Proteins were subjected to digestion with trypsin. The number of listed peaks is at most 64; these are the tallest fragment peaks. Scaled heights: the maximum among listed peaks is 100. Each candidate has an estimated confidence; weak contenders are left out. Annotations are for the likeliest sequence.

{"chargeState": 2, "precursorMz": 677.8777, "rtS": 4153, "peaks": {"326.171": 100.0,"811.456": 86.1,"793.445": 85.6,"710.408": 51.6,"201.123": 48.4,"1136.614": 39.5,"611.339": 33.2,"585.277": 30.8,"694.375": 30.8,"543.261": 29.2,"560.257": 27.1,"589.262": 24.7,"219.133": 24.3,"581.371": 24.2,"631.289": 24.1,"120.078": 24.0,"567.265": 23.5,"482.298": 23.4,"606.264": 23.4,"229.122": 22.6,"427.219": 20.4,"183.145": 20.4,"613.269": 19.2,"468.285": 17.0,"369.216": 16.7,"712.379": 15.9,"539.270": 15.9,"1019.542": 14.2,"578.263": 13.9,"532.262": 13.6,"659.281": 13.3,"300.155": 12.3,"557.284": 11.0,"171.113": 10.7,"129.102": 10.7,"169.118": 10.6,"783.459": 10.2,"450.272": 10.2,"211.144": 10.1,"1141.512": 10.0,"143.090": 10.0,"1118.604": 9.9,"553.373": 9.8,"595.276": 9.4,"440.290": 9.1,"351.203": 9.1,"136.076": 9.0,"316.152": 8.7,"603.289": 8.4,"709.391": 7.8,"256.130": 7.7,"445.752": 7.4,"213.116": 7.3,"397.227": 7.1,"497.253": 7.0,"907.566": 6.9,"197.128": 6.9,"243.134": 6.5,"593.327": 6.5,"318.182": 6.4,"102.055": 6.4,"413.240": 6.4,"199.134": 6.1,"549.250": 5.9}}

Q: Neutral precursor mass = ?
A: It comes to 1353.741 Da, via (m/z − 1.00728) × 2.

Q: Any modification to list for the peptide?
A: None to report.

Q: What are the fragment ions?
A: {"102.055": "E immonium", "197.128": "b2", "201.123": "y2-H2O", "219.133": "y2", "256.130": "int PAS", "316.152": "y3-H2O", "326.171": "int PID", "369.216": "int PASL", "427.219": "int TPID", "440.290": "a5", "450.272": "b5-H2O", "468.285": "b5", "482.298": "int PASLL", "553.373": "a6", "581.371": "b6", "611.339": "int PASLLE", "710.408": "b7", "783.459": "a8", "793.445": "b8-H2O", "811.456": "b8", "1118.604": "b11-H2O", "1136.614": "b11"}

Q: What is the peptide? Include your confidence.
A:
  VPASLLETPIDLS | 99%